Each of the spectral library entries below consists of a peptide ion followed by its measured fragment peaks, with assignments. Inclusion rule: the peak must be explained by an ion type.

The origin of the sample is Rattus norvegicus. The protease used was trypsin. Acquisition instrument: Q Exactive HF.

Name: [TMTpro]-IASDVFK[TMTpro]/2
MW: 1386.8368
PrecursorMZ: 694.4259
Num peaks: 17
120.081 4 imm(F)
305.214 17 intact tag
390.304 14 a1
418.298 28 b1
451.320 24 y1
489.336 13 b2
576.369 5 b3
598.388 20 y2
691.394 40 b4
697.457 19 y3
762.467 3 a5
790.464 22 b5
812.484 7 y4
899.515 12 y5
937.531 14 b6
970.553 27 y6
1387.843 100 parent
How sure: 0.99

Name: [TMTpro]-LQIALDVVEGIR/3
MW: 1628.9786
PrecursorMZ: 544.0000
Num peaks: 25
157.133 6 int IA-CO
158.092 4 y1-NH3
175.119 13 y1
185.128 4 int IA
201.123 3 int LD-CO
229.118 6 int LD
300.156 6 int ALD
305.214 7 intact tag
328.200 3 y3-NH3
345.224 19 y3
390.304 4 a1
418.298 29 b1
457.241 3 y4-NH3
474.267 15 y4
518.362 3 a2
546.357 100 b2
573.335 33 y5
631.446 6 a3
659.441 49 b3
672.404 32 y6
730.478 36 b4
787.430 54 y7
900.514 36 y8
958.589 14 b6
971.552 17 y9
How sure: 0.99